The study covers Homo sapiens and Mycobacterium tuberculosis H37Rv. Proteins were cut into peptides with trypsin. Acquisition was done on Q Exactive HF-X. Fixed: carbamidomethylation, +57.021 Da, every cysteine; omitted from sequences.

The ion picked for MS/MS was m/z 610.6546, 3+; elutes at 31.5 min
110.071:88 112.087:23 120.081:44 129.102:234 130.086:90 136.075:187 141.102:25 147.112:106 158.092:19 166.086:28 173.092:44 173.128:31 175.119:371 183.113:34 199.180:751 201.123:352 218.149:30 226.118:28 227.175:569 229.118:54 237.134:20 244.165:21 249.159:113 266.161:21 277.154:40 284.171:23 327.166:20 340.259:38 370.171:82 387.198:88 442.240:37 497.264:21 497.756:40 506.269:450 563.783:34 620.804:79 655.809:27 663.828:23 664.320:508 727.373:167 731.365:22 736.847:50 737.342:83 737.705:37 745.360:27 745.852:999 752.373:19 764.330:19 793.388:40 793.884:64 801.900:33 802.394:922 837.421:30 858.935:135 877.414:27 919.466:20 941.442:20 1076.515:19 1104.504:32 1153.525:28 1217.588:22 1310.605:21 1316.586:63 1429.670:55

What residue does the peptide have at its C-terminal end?
Arginine, i.e. R.

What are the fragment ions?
[(175.119, "y1 +R"), (387.198, "y3 +PD"), (727.373, "y7"), (442.240, "y8²⁺ +R"), (506.269, "y9²⁺ +Q"), (563.783, "y10²⁺ +N[+0.9840]"), (620.804, "y11²⁺ +N"), (664.320, "y12²⁺ +S"), (745.852, "y13²⁺ +Y"), (802.394, "y14²⁺ +I"), (858.935, "y15²⁺ +L"), (227.175, "b2 +LL"), (340.259, "b3 +I"), (158.092, "y1-NH3"), (370.171, "y3-NH3"), (497.264, "y9-H2O²⁺"), (497.756, "y9-NH3²⁺"), (1310.605, "y12-NH3"), (655.809, "y12-NH3²⁺"), (736.847, "y13-H2O²⁺"), (737.342, "y13-NH3²⁺"), (793.388, "y14-H2O²⁺"), (793.884, "y14-NH3²⁺"), (199.180, "a2"), (249.159, "IY-CO internal"), (277.154, "IY internal"), (112.087, "R-NH3 immonium"), (136.075, "Y immonium")]

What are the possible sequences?
LLIYSNN[+0.9840]QRPSGVPDR 0.98

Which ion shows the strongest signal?
The peak at m/z 745.852 is assigned to y13²⁺, which represents the last 13 residues (YSNNQRPSGVPDR), charge 2+.

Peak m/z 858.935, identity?
m/z: 858.935 | Ion: y15²⁺ | Description: the last 15 residues (LIYSNNQRPSGVPDR), charge 2+